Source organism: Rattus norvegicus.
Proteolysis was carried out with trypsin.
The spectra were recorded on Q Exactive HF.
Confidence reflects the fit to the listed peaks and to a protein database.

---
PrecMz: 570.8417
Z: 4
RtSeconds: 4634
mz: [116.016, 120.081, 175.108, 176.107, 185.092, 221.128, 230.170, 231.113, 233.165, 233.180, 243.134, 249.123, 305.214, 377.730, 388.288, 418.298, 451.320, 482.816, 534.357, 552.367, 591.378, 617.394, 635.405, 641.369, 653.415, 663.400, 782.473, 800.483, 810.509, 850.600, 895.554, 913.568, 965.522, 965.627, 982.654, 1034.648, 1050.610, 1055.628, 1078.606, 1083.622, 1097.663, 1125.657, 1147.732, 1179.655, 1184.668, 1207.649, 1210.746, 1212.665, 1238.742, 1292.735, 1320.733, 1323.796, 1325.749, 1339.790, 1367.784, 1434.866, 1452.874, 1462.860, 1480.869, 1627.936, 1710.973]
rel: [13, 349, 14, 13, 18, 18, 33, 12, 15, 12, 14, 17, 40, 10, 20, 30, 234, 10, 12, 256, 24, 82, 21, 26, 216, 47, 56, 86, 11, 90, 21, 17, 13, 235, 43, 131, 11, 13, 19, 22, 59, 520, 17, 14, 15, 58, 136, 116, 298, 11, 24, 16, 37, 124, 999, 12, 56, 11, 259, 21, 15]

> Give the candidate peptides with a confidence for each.
[TMTpro]-LK[TMTpro]DC[Carbamidomethyl]IELFTTK[TMTpro]
Conf.: 99%

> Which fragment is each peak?
451.32 = y1, 552.37 = y2, 653.42 = y3, 800.48 = y4, 913.57 = y5, 418.30 = b1, 850.60 = b2, 965.63 = b3, 1125.66 = b4, 1238.74 = b5, 1367.78 = b6, 1480.87 = b7, 1627.94 = b8, 534.36 = y2-H2O, 635.41 = y3-H2O, 782.47 = y4-H2O, 895.55 = y5-H2O, 1462.86 = b7-H2O, 1710.97 = b9-H2O, 1097.66 = a4, 1210.75 = a5, 1339.79 = a6, 1452.87 = a7, 221.13 = FT-CO internal, 231.11 = FT-H2O internal, 243.13 = IE internal, 249.12 = FT internal, 120.08 = imm F, 305.21 = cleaved tag

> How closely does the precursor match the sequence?
The calculated m/z equals 570.8418; accordingly, the error equals -0.2 ppm.

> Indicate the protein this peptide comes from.
Ubiquitin carboxyl-terminal hydrolase 15 (Usp15, Q9R085), residues 759 to 769.